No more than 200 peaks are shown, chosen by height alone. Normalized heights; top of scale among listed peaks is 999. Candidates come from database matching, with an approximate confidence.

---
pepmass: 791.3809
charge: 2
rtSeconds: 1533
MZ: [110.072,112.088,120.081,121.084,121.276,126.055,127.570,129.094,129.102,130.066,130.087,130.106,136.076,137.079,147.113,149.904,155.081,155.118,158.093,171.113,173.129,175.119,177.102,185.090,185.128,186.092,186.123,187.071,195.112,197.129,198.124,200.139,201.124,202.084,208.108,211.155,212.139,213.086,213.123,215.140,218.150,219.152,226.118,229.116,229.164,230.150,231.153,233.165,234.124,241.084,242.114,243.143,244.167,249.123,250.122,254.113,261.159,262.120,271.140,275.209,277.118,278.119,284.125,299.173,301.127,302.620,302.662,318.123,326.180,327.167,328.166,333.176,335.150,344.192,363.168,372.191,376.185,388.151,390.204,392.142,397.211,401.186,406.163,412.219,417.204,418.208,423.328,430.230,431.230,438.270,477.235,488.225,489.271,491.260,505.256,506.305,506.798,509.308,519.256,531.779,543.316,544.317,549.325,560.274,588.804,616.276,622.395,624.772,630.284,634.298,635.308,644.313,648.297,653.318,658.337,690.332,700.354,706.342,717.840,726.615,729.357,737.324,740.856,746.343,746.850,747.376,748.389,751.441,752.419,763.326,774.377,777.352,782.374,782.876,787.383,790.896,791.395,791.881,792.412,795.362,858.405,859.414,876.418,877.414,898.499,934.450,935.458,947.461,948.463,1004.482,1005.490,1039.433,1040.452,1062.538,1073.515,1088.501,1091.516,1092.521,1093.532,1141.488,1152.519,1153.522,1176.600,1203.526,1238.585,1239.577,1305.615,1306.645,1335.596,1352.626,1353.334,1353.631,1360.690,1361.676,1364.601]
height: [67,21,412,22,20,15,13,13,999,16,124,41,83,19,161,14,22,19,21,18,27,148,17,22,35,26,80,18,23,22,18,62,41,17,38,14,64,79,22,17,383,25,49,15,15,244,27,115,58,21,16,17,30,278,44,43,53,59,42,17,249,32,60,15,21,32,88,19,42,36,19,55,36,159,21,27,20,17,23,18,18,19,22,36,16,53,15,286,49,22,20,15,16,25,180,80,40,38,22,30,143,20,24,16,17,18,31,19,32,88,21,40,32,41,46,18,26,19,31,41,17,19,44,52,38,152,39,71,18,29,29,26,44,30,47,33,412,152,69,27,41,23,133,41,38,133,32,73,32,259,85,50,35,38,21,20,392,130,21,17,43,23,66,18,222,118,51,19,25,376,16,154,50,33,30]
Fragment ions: y1 at 147.11, y2 at 218.15, y3 at 333.18, y4 at 430.23, y5 at 543.32, y6 at 658.34, y7 at 787.38, y8 at 934.45, y9 at 1062.54, y9^2+ at 531.78, y11 at 1176.60, y11^2+ at 588.80, y12 at 1305.62, y12^2+ at 653.32, y13^2+ at 717.84, b2 at 277.12, b3 at 406.16, b6 at 648.30, b7 at 795.36, b9 at 1039.43, b10 at 1152.52, b12 at 1364.60, y1-18 at 129.10, y1-17 at 130.09, y2-18 at 200.14, y2-17 at 201.12, y4-18 at 412.22, y12-18^2+ at 644.31, b3-18 at 388.15, b6-18 at 630.28, b7-18 at 777.35, b11-18^2+ at 616.28, a2 at 249.12, precursor-18^2+ at 782.37, GGK internal at 243.14, PDA internal at 284.13, FED internal at 392.14, LPDA internal at 397.21, immonium F at 120.08, immonium F isotope at 121.08, y1-18 isotope at 130.11, y2 isotope at 219.15, b2 isotope at 278.12, y4 isotope at 431.23, y5 isotope at 544.32, precursor-18^2+ isotope at 782.88, y8 isotope at 935.46, b10 isotope at 1153.52
Proposed peptide: FEEGGKFEDLPDAK, probability 90%
Bonds covered: 12 of 13
Protein: Proline--tRNA ligase (EmuJ_000520000, A0A068Y6M9)
Residues: 169-182
Species: Echinococcus multilocularis
Observed mass: 1580.747 Da

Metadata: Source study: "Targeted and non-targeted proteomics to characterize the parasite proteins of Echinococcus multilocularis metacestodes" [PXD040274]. This sample is of Echinococcus multilocularis origin. Protease used: trypsin. Spectra were acquired by HCD fragmentation.